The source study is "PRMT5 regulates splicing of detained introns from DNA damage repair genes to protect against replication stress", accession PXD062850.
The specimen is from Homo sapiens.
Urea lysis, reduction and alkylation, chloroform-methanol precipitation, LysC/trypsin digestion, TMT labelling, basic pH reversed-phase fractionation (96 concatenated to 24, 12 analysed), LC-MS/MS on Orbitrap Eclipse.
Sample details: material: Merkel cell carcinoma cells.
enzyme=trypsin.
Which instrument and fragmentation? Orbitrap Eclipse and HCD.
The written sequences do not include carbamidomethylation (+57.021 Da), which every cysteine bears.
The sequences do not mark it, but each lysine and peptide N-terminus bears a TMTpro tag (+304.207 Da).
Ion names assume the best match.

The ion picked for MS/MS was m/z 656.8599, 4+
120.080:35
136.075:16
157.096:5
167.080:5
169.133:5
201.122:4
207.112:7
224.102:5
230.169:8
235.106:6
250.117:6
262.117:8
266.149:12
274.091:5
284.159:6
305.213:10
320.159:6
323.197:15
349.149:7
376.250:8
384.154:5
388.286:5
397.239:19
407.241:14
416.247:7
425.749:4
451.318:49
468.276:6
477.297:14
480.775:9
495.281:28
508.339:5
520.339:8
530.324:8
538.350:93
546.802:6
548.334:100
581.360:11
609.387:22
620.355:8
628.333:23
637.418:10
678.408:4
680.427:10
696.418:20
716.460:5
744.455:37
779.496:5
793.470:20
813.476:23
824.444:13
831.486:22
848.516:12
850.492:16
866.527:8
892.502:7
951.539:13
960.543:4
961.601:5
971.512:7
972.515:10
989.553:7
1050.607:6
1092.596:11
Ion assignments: 451.318 (y1), 538.350 (y2), 609.387 (y3), 696.418 (y4), 793.470 (y5), 397.239 (y5++), 850.492 (y6), 425.749 (y6++), 951.539 (y7), 1050.607 (y8), 376.250 (b1), 477.297 (b2), 548.334 (b3), 744.455 (b5), 831.486 (b6), 1092.596 (b8), 678.408 (y4-H2O), 530.324 (b3-H2O), 813.476 (b6-H2O), 960.543 (b7-H2O), 520.339 (a3), 716.460 (a5), 157.096 (internal GV), 201.122 (internal VT), 207.112 (internal SF-CO), 235.106 (internal SF), 262.117 (internal FN), 266.149 (internal PVS-H2O), 284.159 (internal PVS), 320.159 (internal YGV), 349.149 (internal SFN), 384.154 (internal YYG), 120.080 (F immonium), 136.075 (Y immonium), 305.213 (whole tag)
Candidate: ATAPVSFNYYGVVTGPSASK, 99%
Mods: only the fixed ones; Molecular formula: C108[13C]14H188N24[15N]4O35; Intensity explained: 71%; Backbone bonds with an ion: 14 of 19; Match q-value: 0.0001; Organism: Homo sapiens; Precursor neutral mass: 2623.410 Da
Further peaks fit a co-eluting peptide: LSDFGFCAQVSK, charge 3, m/z 656.36; its peaks: 620.355 (b3), 637.418 (y3), 824.444 (b5), 971.512 (b6)